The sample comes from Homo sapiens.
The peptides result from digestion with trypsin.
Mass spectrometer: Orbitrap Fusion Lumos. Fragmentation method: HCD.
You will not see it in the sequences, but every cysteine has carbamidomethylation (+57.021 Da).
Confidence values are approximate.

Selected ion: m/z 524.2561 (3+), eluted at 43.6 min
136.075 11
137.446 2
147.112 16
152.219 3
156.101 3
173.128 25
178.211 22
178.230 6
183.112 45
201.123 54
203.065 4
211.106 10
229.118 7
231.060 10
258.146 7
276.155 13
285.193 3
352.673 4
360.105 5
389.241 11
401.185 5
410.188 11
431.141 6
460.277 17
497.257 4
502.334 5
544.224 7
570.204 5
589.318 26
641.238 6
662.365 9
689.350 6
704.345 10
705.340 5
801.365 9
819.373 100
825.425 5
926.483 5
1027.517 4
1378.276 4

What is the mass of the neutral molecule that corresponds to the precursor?
Mass (neutral) 1569.746 Da, computed as (m/z − 1.00728) × 3.

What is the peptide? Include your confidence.
SINNDTTYCIK[GG]K
Est. probability: 0.98

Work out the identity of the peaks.
* 136.08 = Imm-Y
* 147.11 = y1
* 173.13 = a2
* 183.11 = b2-H2O
* 201.12 = b2
* 502.33 = y3
* 662.37 = y4
* 825.43 = y5
* 926.48 = y6
* 1027.52 = y7

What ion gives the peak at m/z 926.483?
The peak at m/z 926.483 is the ion y6, which here means the last 6 residues (TYCIKK), charge 1+.

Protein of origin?
Endoribonuclease LACTB2 (LACTB2, Q53H82), residues 92 to 103.

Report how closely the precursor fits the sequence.
The mass error is +0.5 ppm, as the calculated m/z is 524.2558.